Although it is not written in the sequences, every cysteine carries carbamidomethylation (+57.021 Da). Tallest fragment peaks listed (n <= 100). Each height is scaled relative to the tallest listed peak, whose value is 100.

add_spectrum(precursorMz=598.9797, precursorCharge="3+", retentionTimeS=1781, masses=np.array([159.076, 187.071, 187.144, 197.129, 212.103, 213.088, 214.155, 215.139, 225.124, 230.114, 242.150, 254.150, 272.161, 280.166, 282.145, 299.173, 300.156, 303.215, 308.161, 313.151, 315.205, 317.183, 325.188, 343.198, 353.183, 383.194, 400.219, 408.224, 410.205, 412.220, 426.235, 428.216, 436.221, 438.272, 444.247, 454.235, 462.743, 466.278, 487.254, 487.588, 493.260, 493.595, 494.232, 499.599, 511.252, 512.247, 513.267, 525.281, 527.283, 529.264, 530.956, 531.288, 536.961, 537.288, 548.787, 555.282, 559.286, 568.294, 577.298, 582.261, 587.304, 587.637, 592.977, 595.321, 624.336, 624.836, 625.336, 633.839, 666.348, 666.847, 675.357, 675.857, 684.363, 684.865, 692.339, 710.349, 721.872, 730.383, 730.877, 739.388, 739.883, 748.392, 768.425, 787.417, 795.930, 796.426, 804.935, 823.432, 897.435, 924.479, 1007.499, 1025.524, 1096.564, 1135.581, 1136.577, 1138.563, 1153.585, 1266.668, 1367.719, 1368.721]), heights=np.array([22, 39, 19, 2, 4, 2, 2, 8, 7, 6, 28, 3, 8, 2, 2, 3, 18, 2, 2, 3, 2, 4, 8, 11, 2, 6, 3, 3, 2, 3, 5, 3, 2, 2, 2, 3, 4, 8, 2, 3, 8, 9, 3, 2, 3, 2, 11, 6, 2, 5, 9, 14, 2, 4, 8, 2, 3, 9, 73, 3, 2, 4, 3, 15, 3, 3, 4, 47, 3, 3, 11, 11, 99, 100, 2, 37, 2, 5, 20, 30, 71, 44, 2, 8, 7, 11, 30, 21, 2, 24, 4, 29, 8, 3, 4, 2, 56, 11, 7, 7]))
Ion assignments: y2 +RK 303.22; y3 +Y 466.28; y4 +E 595.32; y5 +D 710.35; y6 +I 823.43; y6(2+) 412.22; y7 +T 924.48; y7(2+) 462.74; y8 +T 1025.52; y8(2+) 513.27; y9 +A 1096.56; y9(2+) 548.79; y10 +G 1153.59; y10(2+) 577.30; y11 +I 1266.67; y11(2+) 633.84; y12 +T 1367.72; y12(2+) 684.36; y13(2+) +Q 748.39; y14(2+) +L 804.94; y14(3+) 536.96; b2 +GE 187.07; b3 +L 300.16; b4 +Q 428.22; b5 +T 529.26; y5-H2O 692.34; y7-NH3(2+) 454.24; y10-H2O 1135.58; y10-H2O(2+) 568.29; y11-H2O(2+) 624.84; y12-H2O(2+) 675.36; y13-H2O(2+) 739.39; y13-NH3(2+) 739.88; y14-H2O(2+) 795.93; y14-NH3(2+) 796.43; b3-H2O 282.15; b4-H2O 410.21; b5-H2O 511.25; b6-H2O 624.34; a2 159.08; a3 272.16; a4 400.22; parent-H2O(3+) 592.98; TI-CO internal 187.14; TI-H2O internal 197.13; QT-H2O internal 212.10; LQ-CO internal 214.16; TI internal 215.14; QT internal 230.11; LQ internal 242.15; LQT-H2O internal 325.19; LQT internal 343.20; y11-H2O(2+) 13C 625.34; y12-H2O(2+) 13C 675.86; y12(2+) 13C 684.87; y10-H2O 13C 1136.58; y12 13C 1368.72
Putative IDs:
  GELQTIGATTIDEYRK [99%]
Modified residues: none; Calculated mass: 1793.9159 Da; Mass error: +0.7 ppm; Explained intensity: 85%; Cleavages seen: 13 of 15; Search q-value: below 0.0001; Neutral mass: 1793.917 Da; Order taken from the database: G1-E2, R15-K16

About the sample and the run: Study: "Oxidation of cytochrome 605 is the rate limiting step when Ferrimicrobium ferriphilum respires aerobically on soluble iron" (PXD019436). The sample under study is from Ferrimicrobium acidiphilum DSM 19497. Experimental condition: strain: DSM 19497; material: cells. Digest: trypsin. Acquisition details: instrument Orbitrap Fusion, fragmentation HCD.